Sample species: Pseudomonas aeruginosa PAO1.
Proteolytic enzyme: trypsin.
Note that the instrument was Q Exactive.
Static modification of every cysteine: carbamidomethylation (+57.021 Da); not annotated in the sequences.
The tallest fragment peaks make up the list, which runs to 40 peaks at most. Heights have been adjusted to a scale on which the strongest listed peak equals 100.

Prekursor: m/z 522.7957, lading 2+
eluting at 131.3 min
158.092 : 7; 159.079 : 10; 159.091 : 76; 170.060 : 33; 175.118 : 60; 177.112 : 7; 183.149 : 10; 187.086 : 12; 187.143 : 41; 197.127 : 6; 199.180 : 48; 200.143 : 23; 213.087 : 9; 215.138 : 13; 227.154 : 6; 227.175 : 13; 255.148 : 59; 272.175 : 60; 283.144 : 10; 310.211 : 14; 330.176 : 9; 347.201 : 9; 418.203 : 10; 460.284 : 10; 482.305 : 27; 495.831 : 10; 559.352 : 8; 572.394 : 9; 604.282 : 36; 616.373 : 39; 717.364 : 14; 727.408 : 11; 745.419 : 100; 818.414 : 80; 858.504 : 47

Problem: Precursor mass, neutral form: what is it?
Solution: By the relation M = (m/z − 1.00728) × 2, M is 1043.577 Da.

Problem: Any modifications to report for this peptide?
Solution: No.

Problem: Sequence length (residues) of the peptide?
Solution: 9 amino acid residues.

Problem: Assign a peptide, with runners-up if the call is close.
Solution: WLEGVLTAR (firm, 99%)

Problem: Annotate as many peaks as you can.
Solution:
ion	m/z
y1	175.118
y3	347.201
y4	460.284
y5	559.352
y6	616.373
y7	745.419
y8	858.504
y1-NH3	158.092
y3-NH3	330.176
y7-H2O	727.408
a2	272.175
internal LT-CO	187.143
internal LT-H2O	197.127
internal LT	215.138
imm W	159.091